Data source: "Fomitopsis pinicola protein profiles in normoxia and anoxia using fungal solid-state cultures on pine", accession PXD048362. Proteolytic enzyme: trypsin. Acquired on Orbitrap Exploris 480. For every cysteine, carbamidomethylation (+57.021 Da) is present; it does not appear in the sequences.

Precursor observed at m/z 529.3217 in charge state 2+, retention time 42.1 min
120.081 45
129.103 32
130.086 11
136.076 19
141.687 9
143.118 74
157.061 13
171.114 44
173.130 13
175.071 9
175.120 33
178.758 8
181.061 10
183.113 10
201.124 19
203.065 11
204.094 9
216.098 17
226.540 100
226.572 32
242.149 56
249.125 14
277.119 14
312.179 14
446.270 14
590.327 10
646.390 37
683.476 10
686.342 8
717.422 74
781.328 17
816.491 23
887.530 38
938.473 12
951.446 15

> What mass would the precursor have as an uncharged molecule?
Subtract 1.00728 from the m/z and multiply the result by 2: 1056.629 Da.

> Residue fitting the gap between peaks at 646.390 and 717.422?
It works out to 71.032, which fits alanine (A) (residue mass 71.037).

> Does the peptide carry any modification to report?
The answer is no.

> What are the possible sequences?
{"AVAVATVSALR": "near certain"}

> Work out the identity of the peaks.
175.12: y1
446.27: y4
646.39: y6
717.42: y7
816.49: y8
887.53: y9
171.11: b2
242.15: b3
143.12: a2
173.13: int TV-CO
183.11: int TV-H2O
201.12: int TV

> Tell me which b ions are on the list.
b2 and b3.

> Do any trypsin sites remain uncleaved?
No.

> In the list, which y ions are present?
y1, y4, y6, y7, y8 and y9.